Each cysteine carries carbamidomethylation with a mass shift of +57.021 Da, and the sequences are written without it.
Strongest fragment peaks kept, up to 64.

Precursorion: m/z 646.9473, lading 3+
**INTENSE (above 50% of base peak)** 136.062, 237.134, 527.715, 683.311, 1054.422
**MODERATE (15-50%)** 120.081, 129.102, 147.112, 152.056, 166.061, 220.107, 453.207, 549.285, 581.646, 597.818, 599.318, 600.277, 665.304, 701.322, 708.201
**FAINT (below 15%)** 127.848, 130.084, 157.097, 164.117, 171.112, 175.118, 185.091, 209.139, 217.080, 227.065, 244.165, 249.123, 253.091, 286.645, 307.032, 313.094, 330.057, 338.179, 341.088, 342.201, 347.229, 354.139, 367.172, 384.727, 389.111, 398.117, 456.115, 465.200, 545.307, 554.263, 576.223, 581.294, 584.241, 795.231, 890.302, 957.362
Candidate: VHTDFTPSPY[Phospho]DHDSLK (confidence 0.99)
Molecular formula: C83H120N21O31P
Monoisotopic mass: 1937.8197 Da
Intensity explained: 62%
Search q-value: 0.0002
Protein's organism: Homo sapiens
Observed mass: 1937.820 Da
Fragment assignments:
| m/z | ion |
|---|---|
| 147.112 | y1 |
| 347.229 | y3 |
| 599.318 | y5 |
| 957.362 | y7 |
| 1054.422 | y8 |
| 527.715 | y8^2 |
| 237.134 | b2 |
| 338.179 | b3 |
| 453.207 | b4 |
| 600.277 | b5 |
| 701.322 | b6 |
| 129.102 | y1-H2O |
| 130.084 | y1-NH3 |
| 581.294 | y5-H2O |
| 683.311 | b6-H2O |
| 209.139 | a2 |
| 157.097 | internal PS-CO |
| 185.091 | internal PS |
| 217.080 | internal TD |
| 249.123 | internal FT |
| 253.091 | internal DH |
| 313.094 | internal PY[Phospho]-CO |
| 341.088 | internal PY[Phospho] |
| 354.139 | internal HTD |
| 456.115 | internal PY[Phospho]D |
| 465.200 | internal TDFT |
| 708.201 | internal PY[Phospho]DHD |
| 795.231 | internal PY[Phospho]DHDS |
| 120.081 | immonium F |

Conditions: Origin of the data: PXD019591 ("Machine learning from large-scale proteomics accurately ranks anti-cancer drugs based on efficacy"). Origin (species): Homo sapiens. Sample conditions: material: cancer cell line. Proteins were cut into peptides with trypsin. For these measurements the instrument was Q Exactive Plus.